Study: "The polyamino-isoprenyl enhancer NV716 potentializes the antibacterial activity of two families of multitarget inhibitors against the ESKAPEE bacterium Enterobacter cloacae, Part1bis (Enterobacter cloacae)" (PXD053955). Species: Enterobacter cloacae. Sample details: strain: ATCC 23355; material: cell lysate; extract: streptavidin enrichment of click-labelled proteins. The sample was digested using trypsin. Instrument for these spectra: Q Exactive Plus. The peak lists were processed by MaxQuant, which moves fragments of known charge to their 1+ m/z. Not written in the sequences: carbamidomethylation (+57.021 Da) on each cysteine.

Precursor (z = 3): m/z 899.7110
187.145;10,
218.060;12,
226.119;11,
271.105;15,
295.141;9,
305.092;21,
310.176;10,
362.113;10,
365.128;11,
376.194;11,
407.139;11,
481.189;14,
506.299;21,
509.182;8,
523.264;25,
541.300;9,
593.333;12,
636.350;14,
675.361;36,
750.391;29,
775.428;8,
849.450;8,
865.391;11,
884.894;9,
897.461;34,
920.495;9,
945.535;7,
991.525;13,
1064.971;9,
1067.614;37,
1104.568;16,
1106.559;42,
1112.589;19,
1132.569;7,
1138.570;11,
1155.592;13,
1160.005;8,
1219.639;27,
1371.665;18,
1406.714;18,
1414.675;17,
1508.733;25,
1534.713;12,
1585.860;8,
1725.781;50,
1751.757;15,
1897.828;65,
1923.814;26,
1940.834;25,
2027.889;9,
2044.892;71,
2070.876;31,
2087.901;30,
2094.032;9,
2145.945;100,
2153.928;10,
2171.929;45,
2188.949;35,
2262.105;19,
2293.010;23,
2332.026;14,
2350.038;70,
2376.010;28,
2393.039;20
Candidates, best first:
- SGCGFTFGDGCHGSDSK[Carbamyl]FNLFNSR	moderate, 80%
Measured neutral mass: 2696.111 Da
Fragment matches:
mz,ion
305.092,b3
362.113,b4
365.128,CGF internal
376.194,y3
481.189,a5
509.182,b5
523.264,y4
636.350,y5
750.391,y6
884.894,y15(2+)
897.461,y7
1138.570,y9-17
1155.592,y9
1160.005,y20-17(2+)
1414.675,y12
1534.713,y13-17
1751.757,y15-17
1923.814,y17-17
1940.834,y17
2070.876,y18-17
2087.901,y18
2171.929,y19-17
2188.949,y19
2376.010,y21-17
2393.039,y21